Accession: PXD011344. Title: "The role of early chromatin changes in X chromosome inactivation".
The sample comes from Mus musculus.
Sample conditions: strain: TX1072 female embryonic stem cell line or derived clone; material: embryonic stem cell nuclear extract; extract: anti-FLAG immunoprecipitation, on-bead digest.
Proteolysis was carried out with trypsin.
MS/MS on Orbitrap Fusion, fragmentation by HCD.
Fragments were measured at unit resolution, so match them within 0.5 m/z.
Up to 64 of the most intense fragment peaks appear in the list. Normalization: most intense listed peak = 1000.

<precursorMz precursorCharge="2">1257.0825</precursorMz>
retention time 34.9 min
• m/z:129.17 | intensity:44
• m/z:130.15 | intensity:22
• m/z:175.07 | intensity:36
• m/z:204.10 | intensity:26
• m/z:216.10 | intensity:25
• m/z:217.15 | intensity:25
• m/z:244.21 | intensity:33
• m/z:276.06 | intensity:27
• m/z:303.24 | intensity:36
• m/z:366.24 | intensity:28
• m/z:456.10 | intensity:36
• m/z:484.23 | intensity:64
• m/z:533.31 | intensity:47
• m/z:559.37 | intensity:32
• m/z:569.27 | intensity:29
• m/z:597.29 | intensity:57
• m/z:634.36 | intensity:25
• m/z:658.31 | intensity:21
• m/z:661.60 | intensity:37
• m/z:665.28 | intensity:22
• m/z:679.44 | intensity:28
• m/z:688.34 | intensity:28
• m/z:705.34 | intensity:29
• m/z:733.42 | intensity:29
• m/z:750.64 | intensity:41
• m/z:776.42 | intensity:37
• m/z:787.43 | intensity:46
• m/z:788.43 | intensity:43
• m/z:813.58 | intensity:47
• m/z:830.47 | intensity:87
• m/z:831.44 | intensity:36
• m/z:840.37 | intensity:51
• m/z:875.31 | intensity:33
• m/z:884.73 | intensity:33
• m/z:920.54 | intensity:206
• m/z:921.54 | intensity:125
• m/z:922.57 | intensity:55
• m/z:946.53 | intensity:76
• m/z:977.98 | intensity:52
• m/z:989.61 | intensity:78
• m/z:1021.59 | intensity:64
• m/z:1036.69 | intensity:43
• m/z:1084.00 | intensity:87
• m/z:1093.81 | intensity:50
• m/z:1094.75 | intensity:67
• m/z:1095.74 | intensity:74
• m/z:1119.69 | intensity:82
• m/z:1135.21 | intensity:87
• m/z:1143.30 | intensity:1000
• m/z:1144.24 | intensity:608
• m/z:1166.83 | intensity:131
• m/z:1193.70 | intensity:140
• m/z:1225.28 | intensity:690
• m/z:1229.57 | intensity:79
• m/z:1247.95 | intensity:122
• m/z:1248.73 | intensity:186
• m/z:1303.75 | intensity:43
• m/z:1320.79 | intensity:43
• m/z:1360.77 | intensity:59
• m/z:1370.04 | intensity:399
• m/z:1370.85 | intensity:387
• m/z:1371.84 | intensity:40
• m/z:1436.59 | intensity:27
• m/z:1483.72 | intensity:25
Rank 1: M[+15.9949]QAHIQDLEEQLDEEEGARQK
Confidence: fairly high, 90%
Mods: oxidation on M1
Molecular formula: C102H165N31O41S
Calculated monoisotopic mass: 2512.1500 Da
Error: +0.2 ppm
Share of listed intensity explained: 13%
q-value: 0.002
Protein: Myosin-10 (Myh10, Q61879)
Protein positions: 948-968
Protein's organism: Mus musculus
Measured neutral mass: 2512.150 Da
Interpreted peaks: y1-H2O = 129.17; b2 = 276.06; a4 = 456.10; y5 = 559.37; a5 = 569.27; b5 = 597.29; y6 = 688.34; b7 = 840.37; y8 = 946.53; y18 2+ = 1084.00; y19 2+ = 1119.69; b10-H2O = 1193.70; precursor-H2O 2+ = 1247.95